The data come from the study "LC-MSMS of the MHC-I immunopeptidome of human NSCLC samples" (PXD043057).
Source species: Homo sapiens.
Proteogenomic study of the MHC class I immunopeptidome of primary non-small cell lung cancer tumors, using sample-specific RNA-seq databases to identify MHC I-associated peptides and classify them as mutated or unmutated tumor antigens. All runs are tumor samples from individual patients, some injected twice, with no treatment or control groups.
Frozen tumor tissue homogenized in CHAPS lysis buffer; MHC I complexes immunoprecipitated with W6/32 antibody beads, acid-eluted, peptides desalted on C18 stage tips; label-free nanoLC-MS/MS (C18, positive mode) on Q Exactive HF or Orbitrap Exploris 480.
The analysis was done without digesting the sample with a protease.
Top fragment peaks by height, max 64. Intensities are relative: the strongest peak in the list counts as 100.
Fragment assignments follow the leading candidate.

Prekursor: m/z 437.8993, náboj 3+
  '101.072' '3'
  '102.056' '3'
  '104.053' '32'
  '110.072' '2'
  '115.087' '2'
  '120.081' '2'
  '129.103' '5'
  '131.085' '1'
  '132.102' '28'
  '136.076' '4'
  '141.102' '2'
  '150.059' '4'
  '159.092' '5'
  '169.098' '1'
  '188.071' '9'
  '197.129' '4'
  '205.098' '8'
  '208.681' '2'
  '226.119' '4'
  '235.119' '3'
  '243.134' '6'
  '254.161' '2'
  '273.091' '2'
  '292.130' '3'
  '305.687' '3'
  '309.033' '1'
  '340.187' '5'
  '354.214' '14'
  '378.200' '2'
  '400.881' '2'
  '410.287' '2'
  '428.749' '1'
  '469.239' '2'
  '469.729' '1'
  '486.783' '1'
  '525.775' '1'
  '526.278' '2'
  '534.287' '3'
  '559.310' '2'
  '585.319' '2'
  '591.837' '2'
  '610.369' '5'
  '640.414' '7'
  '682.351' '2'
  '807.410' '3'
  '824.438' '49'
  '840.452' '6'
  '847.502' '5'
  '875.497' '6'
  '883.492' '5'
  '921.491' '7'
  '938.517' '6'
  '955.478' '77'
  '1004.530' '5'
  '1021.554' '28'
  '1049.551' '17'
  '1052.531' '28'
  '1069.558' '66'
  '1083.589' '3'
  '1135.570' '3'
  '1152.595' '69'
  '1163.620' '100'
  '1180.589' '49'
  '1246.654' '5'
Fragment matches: 101.072: immonium Q, 102.056: immonium E, 104.053: immonium M, 132.102: y1, 226.119: PQ internal, 243.134: y2-NH3, 254.161: PR internal, 340.187: y3-NH3, 469.239: b8-H2O 2+, 469.729: b8-NH3 2+, 682.351: y6-NH3, 840.452: b7, 955.478: b8, 1052.531: b9, 1083.589: y9, 1152.595: a10, 1163.620: y10-NH3, 1180.589: b10
Proposed peptide: MPREVARDPQL [very strong]
Molecular formula: C55H94N18O17S
Monoisotopic mass: 1310.6765 Da
Share of listed intensity explained: 57%
Precursor neutral mass: 1310.676 Da
Order not fixed by the main ion series: M1-P2, R3-R7